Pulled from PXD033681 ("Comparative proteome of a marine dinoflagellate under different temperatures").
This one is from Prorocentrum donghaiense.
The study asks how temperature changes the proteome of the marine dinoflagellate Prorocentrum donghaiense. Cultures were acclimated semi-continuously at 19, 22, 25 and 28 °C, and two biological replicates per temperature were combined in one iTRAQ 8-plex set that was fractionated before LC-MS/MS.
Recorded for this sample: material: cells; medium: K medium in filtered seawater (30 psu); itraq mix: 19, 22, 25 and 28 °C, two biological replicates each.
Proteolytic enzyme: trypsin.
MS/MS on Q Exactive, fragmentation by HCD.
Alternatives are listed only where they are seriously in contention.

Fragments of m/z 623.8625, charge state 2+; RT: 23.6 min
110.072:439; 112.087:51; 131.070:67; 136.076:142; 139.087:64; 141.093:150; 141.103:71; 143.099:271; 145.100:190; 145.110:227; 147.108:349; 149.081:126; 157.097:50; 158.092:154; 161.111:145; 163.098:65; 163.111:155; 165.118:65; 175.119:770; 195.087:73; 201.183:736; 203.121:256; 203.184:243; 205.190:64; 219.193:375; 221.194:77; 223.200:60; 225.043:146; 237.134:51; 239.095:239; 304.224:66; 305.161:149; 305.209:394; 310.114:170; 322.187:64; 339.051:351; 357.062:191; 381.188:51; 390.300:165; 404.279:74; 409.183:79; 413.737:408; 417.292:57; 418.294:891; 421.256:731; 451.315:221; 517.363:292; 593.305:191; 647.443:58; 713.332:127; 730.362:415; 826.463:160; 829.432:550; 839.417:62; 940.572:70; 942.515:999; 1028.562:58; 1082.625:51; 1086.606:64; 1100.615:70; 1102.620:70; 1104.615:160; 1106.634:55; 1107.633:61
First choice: (+304.21)-LVHGDVFR
Probability: 0.98
Other contenders: none
PTMs: an iTRAQ 8-plex tag on the N-terminus
Calculated mass: 1245.7137 Da
Explained intensity: 44%
Backbone bonds with an ion: 6 of 7
Residues the ladder does not order: G4-D5
Matched peaks: immonium H 110.07; immonium R-17 112.09; y1-17 158.09; y1 175.12; internal HG 195.09; internal VH 237.13; y2-17 305.16; internal HGD 310.11; y2 322.19; a1 390.30; internal VHGD 409.18; b5^2 413.74; b1 418.29; y3 421.26; b2 517.36; y5 593.31; y6-17 713.33; y6 730.36; b5 826.46; y7 829.43